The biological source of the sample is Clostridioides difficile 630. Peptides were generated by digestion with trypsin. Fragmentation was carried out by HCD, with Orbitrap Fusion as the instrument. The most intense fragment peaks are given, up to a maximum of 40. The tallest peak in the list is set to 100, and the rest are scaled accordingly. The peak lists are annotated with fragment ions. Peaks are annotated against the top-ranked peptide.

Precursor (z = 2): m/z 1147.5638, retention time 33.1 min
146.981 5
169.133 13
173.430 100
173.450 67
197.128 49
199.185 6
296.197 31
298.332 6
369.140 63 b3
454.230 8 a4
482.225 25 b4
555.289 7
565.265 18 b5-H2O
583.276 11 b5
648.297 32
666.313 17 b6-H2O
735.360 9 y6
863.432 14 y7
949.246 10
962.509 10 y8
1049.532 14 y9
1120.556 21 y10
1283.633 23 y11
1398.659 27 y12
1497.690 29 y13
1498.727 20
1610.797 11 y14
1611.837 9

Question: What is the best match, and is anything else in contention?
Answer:
1. (-17.03)-QEQLTTIVDYASVQSSEKER | confident, 99%